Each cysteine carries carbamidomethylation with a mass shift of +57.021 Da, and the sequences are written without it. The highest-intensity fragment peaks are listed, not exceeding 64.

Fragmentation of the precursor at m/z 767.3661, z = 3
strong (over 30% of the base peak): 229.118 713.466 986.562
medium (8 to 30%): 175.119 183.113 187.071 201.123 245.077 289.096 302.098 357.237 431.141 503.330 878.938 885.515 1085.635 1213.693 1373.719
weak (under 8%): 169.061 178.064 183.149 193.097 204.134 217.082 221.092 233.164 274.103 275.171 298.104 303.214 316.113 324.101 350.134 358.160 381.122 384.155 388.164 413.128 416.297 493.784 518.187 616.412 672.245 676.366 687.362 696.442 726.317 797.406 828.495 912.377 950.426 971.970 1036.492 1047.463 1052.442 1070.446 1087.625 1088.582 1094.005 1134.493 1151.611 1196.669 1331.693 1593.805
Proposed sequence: IDEGEYGYCQVTGDPISLKR
Posterior probability: 0.99
Modifications: only the fixed ones
Elemental formula: C99H154N26O35S
Error: -1.1 ppm
Share of listed intensity explained: 84%
Bonds covered: 17 of 19
Protein match: RNA polymerase-binding transcription factor DksA (dksA, Q5LQH9)
Protein positions: 112-131
Organism: Ruegeria pomeroyi
Measured neutral mass: 2299.076 Da
Marked peaks: y1 = 175.12, y2 = 303.21, y3 = 416.30, y4 = 503.33, y5 = 616.41, y6 = 713.47, y6++ = 357.24, y7 = 828.50, y8 = 885.52, y9 = 986.56, y9++ = 493.78, y10 = 1085.64, y11 = 1213.69, y12 = 1373.72, y12++ = 687.36, y14 = 1593.81, y14++ = 797.41, y15++ = 878.94, y17++ = 971.97, y18++ = 1036.49, y19++ = 1094.01, b2 = 229.12, b3 = 358.16, y6-NH3 = 696.44, y11-NH3 = 1196.67, a2 = 201.12, internal EG-H2O = 169.06, internal EG = 187.07, internal YG-CO = 193.10, internal DE-CO = 217.08, internal YG = 221.09, internal DE = 245.08, internal TGD = 274.10, internal CQ = 289.10, internal EGE-H2O = 298.10, internal DEG = 302.10, internal EGE = 316.11, internal YC = 324.10, internal GEY = 350.13, internal GYC = 381.12, internal YGY = 384.16, internal CQV = 388.16, internal DEGE = 431.14

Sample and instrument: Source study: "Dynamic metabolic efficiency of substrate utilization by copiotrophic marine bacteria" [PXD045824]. Organisms in this study: Alteromonas macleodii and Ruegeria pomeroyi DSS-3. Recorded for this sample: strain: DSS-3; material: cells; medium: glucose + acetate. Enzymatic digestion was performed using trypsin. Instrument of acquisition: Orbitrap Fusion.